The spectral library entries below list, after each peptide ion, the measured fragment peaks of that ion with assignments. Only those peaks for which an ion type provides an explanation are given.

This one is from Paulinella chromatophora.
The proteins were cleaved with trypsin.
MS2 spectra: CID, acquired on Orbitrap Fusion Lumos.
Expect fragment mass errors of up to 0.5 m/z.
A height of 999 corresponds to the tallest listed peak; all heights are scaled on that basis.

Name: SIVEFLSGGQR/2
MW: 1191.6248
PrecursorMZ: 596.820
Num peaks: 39
173.1 75 a2+
175.2 36 y1+
201.1 135 b2+
300.3 201 b3+
303.2 38 y2+
360.2 235 y3+
401.1 36 a4+
411.2 61 b4-H2O+
417.2 999 y4+
418.1 101 y4+ iso1
429.3 208 b4+
486.2 47 y5-H2O+
496.9 545 y9++
504.2 914 y5+
505.2 137 y5+ iso1
558.3 125 b5-H2O+
576.3 205 b5+
577.3 30 b5+ iso1
588.1 503 prec-H2O++
617.3 403 y6+
661.3 51 a6+
671.4 272 b6-H2O+
672.3 53 b6-H2O+ iso1
689.3 417 b6+
690.4 89 b6+ iso1
758.3 137 b7-H2O+
759.3 42 b7-H2O+ iso1
764.4 386 y7+
765.3 129 y7+ iso1
776.3 386 b7+
777.2 105 b7+ iso1
833.3 90 b8+
890.5 48 b9+
893.4 463 y8+
894.5 107 y8+ iso1
992.5 429 y9+
993.5 89 y9+ iso1
1018.4 71 b10+
1019.3 34 b10+ iso1
Posterior probability: 0.99

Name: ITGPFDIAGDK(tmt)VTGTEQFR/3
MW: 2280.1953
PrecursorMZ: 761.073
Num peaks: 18
613.1 109 b6-H2O+
647.8 389 y9++
670.9 465 y16+++
705.3 211 y10++
722.4 530 b12++
733.9 846 y11++
737.2 326 y6+
744.4 152 b7+
769.9 454 y12++
815.4 130 b8+
838.4 913 y7+
839.4 378 y7+ iso1
883.4 293 y14++
937.3 255 y8+
956.8 116 y15++
1005.7 471 y16++
1034.0 999 y17++
1084.9 153 y18++
Posterior probability: 0.99

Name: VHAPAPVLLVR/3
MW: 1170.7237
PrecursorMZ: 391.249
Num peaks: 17
175.2 120 y1+
237.2 33 b2+
250.7 339 y4++
274.3 329 y2+
287.4 894 b6++
336.8 999 b7++
348.9 393 y6++
387.3 351 y3+
449.8 244 b9++
476.3 306 b5+
477.3 59 b5+ iso1
499.4 38 b10++
500.4 875 y4+
501.3 152 y4+ iso1
599.4 105 y5+
672.3 313 b7+
785.6 42 b8+
Posterior probability: 0.99